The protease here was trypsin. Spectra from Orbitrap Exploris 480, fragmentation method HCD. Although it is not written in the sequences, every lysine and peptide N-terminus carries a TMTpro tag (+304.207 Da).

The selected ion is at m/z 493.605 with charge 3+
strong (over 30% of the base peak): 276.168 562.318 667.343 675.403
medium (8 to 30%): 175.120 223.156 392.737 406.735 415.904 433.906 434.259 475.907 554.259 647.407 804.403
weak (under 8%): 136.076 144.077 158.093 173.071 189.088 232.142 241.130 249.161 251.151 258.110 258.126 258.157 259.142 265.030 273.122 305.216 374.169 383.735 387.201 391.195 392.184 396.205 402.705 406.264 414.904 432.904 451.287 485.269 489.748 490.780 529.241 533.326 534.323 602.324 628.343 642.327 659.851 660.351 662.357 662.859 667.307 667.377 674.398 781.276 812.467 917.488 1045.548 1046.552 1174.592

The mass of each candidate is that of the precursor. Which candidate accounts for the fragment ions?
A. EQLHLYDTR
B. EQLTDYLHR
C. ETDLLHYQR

A fits best.

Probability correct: 0.99
Peak annotations:
m/z 136.076: Imm-Y
m/z 158.093: y1-NH3+
m/z 175.120: y1+
m/z 223.156: internal LH-CO
m/z 251.151: internal LH
m/z 258.157: y2-H2O+
m/z 259.142: y2-NH3+
m/z 276.168: y2+
m/z 305.216: whole tag
m/z 374.169: y3-NH3+
m/z 391.195: y3+
m/z 392.184: internal LYD
m/z 402.705: y6++
m/z 406.264: a1+
m/z 406.735: b4++
m/z 434.259: b1+
m/z 529.241: internal HLYD
m/z 534.323: a2+
m/z 554.259: y4+
m/z 562.318: b2+
m/z 602.324: b7++
m/z 647.407: a3+
m/z 667.343: y5+
m/z 675.403: b3+
m/z 804.403: y6+
m/z 812.467: b4+
m/z 917.488: y7+
m/z 1045.548: y8+
m/z 1046.552: y8+ 13C